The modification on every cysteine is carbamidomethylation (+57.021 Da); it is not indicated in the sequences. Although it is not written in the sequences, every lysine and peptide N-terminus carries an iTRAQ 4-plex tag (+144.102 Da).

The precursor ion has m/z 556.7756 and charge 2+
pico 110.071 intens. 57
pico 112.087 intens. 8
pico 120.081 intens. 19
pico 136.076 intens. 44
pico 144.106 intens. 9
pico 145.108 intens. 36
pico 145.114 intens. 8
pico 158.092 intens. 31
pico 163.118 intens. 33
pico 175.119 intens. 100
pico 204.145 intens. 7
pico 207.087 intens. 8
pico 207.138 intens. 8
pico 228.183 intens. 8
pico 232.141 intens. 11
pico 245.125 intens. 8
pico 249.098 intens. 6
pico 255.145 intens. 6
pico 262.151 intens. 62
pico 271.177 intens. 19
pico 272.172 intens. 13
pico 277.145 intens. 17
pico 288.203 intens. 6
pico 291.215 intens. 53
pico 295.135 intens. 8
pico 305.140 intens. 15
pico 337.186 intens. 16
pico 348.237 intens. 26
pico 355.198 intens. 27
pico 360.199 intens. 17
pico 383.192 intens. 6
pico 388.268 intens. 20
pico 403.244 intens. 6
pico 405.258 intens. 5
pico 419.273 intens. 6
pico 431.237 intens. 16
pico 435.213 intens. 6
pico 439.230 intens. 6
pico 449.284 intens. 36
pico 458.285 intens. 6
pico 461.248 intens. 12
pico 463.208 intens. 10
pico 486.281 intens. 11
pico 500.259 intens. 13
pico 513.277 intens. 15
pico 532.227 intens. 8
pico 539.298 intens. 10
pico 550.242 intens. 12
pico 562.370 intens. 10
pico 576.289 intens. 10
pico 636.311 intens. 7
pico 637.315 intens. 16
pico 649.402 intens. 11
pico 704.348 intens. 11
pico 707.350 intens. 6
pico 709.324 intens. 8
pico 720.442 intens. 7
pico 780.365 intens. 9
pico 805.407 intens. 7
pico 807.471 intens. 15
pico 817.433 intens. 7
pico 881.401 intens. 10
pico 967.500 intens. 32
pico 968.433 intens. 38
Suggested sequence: STAGFQDSR
Probability: 99%
Lower-ranked matches: none found
Chemical formula: C43[13C]3H73N14[15N]O17
Calculated mass: 1111.5380 Da
Precursor error: -1.2 ppm
Share of listed intensity explained: 29%
Bonds covered: 6 of 8
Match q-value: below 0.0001
Protein match: A-kinase anchor protein 3 (Akap3, O88987)
Species: Mus musculus
Observed mass: 1111.537 Da
Peak labels:
m/z 175.119: y1
m/z 262.151: y2
m/z 709.324: y6
m/z 780.365: y7
m/z 232.141: b1
m/z 461.248: b4
m/z 158.092: y1-NH3
m/z 245.125: y2-NH3
m/z 204.145: a1
m/z 112.087: R-NH3 immonium
m/z 120.081: F immonium
m/z 145.108: tag ion

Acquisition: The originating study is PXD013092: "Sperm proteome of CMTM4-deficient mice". The sample was taken from Mus musculus. Experimental condition: material: sperm; itraq mix: Cmtm4 knockout and wild type. The protease used was trypsin. Source instrument: Q Exactive.